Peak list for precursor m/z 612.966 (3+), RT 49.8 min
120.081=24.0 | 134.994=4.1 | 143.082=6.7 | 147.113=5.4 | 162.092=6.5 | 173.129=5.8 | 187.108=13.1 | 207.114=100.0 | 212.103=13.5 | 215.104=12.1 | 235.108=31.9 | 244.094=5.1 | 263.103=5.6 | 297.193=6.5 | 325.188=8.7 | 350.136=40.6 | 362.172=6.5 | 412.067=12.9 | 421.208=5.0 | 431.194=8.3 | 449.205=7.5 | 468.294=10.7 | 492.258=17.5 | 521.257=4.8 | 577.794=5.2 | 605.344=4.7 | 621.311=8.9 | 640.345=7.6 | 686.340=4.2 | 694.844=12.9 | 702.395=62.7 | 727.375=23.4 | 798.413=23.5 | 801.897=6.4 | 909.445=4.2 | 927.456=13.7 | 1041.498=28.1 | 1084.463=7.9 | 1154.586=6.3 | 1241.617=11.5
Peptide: SFDVFSLNEASGDHALK
Chance of being right: 99%
Modifications: none; Elemental formula: C81H121N21O28; Bonds covered: 12 of 16; Measured neutral mass: 1835.876 Da; Residues whose order the peaks leave open: S1-F2, G12-D13, H14-L16
Interpreted peaks: 207.114 is a2, 350.136 is b3, 235.108 is b2, 1041.498 is y10, 120.081 is imm F, 798.413 is y8, 727.375 is y7, 927.456 is y9, 187.108 is DV-CO internal, 694.844 is y13++, 215.104 is DV internal, 1241.617 is y12, 468.294 is y4, 621.311 is y12++, 431.194 is b4-H2O, 640.345 is y6, 449.205 is b4, 362.172 is FDV internal, 801.897 is y15++, 1154.586 is y11, 263.103 is FD internal, 147.113 is y1, 577.794 is y11++, 244.094 is NE internal, 421.208 is a4, 521.257 is y10++, 909.445 is y9-H2O

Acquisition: Sample origin: Homo sapiens. Note that fragmentation was by HCD.